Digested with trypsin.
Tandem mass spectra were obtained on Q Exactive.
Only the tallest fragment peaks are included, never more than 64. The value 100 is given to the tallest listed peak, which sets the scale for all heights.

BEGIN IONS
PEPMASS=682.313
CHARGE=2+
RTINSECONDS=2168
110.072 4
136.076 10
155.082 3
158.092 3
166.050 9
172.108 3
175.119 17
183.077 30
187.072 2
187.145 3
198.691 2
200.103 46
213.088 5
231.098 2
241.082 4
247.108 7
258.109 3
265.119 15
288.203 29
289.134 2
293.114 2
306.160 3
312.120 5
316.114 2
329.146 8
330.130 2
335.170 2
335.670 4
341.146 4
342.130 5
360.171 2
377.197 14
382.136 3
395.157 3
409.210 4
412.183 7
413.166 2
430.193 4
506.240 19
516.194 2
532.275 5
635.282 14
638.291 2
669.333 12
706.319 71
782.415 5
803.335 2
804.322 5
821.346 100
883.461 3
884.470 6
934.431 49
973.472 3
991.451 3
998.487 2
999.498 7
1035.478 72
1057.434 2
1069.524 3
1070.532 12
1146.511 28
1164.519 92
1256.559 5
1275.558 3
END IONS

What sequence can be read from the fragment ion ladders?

The neutral mass of the precursor (m/z 682.313, 2+) is 1362.611 Da.

The y ions, taken from the C-terminus, build up from water plus a proton (19.018):
y1 175.119: +156.101 = R
y2 306.160: +131.041 = M
y3 377.197: +71.037 = A
y4 506.240: +129.043 = E
y5 635.282: +129.042 = E
y6 706.319: +71.037 = A
y7 821.346: +115.027 = D
y8 934.431: +113.085 = L/I
y9 1035.478: +101.047 = T
y10 1164.519: +129.041 = E
Difference between MH+ and the last y ion: 199.10 = a gap, perhaps A + Q

The b ions, taken from the N-terminus, build up from a proton (1.007):
b2 200.103: +199.096 = a gap, perhaps A + Q
b3 329.146: +129.043 = E
b4 430.193: +101.047 = T

Result: (199.096 Da)ETLDAEEAMR, incomplete where a mass is shown. L is written for L/I.

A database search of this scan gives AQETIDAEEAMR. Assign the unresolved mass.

199.096 = AQ (calculated 199.096)
The whole peptide comes to 1362.609 Da, against 1362.611 measured.

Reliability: 99%
Identified fragments: [(821.346, "y7"), (1164.519, "y10"), (1035.478, "y9"), (706.319, "y6"), (934.431, "y8"), (200.103, "b2"), (183.077, "b2-17"), (1146.511, "y10-18"), (506.240, "y4"), (175.119, "y1"), (635.282, "y5"), (377.197, "y3"), (329.146, "b3"), (412.183, "b4-18"), (213.088, "internal-ET-18"), (312.120, "b3-17"), (804.322, "y7-17"), (430.193, "b4"), (258.109, "internal-QE"), (158.092, "y1-17"), (172.108, "a2"), (306.160, "y2"), (1275.558, "y11-17"), (231.098, "internal-ET"), (360.171, "y3-17"), (330.130, "internal-AEE"), (289.134, "y2-17"), (187.072, "internal-DA"), (803.335, "y7-18"), (316.114, "internal-DAE"), (413.166, "b4-17")]
Apparently also in the isolation window: EYADTLHEDLR, charge 2, m/z 681.32; its peaks: y2 288.203, b2 293.114, y4 532.275, y5 669.333, y6 782.415, y7 883.461, y8 998.487, y9 1069.524